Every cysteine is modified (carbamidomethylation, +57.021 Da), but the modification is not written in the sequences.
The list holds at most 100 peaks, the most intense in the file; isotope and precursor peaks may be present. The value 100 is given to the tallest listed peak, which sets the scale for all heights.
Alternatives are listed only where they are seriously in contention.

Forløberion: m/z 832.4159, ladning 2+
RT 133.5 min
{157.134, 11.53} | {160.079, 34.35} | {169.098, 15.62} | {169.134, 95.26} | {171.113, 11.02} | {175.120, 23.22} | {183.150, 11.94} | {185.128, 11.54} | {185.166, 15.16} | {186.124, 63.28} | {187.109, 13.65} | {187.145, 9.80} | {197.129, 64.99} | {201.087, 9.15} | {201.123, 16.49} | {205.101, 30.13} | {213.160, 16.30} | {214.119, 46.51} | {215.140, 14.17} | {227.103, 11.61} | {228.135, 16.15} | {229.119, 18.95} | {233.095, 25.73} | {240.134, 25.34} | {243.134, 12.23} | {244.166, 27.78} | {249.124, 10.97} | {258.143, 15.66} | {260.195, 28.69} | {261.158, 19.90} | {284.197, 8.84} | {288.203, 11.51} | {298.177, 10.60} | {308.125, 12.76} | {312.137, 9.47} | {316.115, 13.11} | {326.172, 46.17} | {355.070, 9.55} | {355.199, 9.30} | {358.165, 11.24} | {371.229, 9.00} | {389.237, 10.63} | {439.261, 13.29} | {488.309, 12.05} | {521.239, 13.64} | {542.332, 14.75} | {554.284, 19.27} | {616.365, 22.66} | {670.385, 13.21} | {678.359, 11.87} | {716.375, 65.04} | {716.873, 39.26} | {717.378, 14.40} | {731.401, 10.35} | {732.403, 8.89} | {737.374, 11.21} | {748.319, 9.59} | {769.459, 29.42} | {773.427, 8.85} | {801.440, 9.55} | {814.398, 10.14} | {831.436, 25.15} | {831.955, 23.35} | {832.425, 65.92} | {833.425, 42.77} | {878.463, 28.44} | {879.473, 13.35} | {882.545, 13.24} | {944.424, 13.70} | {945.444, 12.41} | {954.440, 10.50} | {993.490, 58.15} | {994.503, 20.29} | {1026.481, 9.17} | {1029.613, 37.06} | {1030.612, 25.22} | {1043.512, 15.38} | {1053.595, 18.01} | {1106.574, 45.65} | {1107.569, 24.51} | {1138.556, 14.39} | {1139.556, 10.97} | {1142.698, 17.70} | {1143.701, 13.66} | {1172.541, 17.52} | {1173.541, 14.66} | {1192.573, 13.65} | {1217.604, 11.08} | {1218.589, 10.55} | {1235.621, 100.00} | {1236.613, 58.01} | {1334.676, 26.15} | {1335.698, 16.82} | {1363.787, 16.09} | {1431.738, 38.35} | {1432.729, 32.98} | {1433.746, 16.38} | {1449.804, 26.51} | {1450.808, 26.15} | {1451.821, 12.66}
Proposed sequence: MTPVELDFDQVEKI
Probability correct: 99%
Mods: none | Formula: C74H118N16O25S | Mass error: -0.1 ppm | Matched intensity: 34% | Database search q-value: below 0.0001 | Protein's organism: Aquifex aeolicus | Observed mass: 1662.817 Da | Order not shown by the fragments: M1-T2, K13-I14
Assignments: 1235.62 = y10, 716.38 = y12++, 993.49 = y8, 326.17 = internal PVE, 1106.57 = y9, 716.87 = y12++ M+1, 1431.74 = y12, 1432.73 = y12 M+1, 205.10 = a2, 260.20 = y2, 878.46 = y7, 1334.68 = y11, 233.10 = b2, 1107.57 = y9 M+1, 616.37 = y5, 554.28 = internal PVELD, 717.38 = y12++ M+2, 879.47 = y7 M+1, 488.31 = y4, 1217.60 = y10-H2O, 389.24 = y3, 298.18 = internal TPV, 1218.59 = y10-NH3, 731.40 = y6, 312.14 = b3-H2O, 371.23 = y3-H2O, 732.40 = y6 M+1
Probably co-isolated: NVSGYIFIVQGLQPK/2 at m/z 831.97, with 214.12 = b2, 244.17 = y2, 521.24 = b5, 542.33 = y5, 670.39 = y6, 769.46 = y7, 882.55 = y8, 1029.61 = y9, 1142.70 = y10, 1449.80 = y13

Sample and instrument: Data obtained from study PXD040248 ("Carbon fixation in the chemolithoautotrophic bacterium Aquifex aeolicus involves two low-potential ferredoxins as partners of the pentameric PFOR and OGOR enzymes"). The sample is from Aquifex aeolicus. Recorded for this sample: strain: VF5; material: cells; medium: SME mineral medium with thiosulfate under H2/CO2; time: late exponential phase; extract: total protein extract (5% SDS), S-Trap digestion. Digestion was done with trypsin. Fragmentation: HCD; instrument: Q Exactive.